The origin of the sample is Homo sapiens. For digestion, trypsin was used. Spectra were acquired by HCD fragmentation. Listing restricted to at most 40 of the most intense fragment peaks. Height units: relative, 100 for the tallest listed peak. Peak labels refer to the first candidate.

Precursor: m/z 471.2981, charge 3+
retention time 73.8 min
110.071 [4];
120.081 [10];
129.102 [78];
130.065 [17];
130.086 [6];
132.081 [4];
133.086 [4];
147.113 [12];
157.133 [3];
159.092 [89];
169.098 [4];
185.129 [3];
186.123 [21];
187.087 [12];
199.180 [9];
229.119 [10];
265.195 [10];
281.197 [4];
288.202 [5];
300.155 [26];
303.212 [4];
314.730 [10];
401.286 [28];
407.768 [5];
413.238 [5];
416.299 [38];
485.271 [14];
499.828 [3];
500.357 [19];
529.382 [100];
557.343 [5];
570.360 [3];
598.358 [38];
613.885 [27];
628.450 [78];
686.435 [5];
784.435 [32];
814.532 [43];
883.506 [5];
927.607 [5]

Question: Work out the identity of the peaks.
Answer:
mz,ion
147.11,y1 +K
303.21,y2 +R
416.30,y3 +L
529.38,y4 +L
265.20,y4++
628.45,y5 +V
314.73,y5++
814.53,y6 +W
407.77,y6++
927.61,y7 +L
499.83,y8++ +A
557.34,y9++ +D
613.89,y10++ +L
186.12,b2 +GK
485.27,b5 +LDA
598.36,b6 +L
784.44,b7 +W
883.51,b8 +V
129.10,y1-H2O
130.09,y1-NH3
169.10,b2-NH3
281.20,b3-H2O
570.36,a6
157.13,int AL-CO
185.13,int AL
229.12,int LD
300.16,int LDA
413.24,int LDAL
159.09,Imm-W

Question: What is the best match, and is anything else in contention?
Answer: GKLDALWVLLRK
Confidence in the match: 99%
Next best: none

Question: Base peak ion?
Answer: Assignment for m/z 529.382: y4, i.e. the last 4 residues (LLRK), charge 1+.

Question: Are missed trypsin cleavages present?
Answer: Missed cleavages: 2; C-terminal to K2 and R11.

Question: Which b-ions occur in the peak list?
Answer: b2, b5, b6, b7 and b8.

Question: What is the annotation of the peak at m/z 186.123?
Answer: m/z 186.123: b2, the first 2 residues (GK), charge 1+.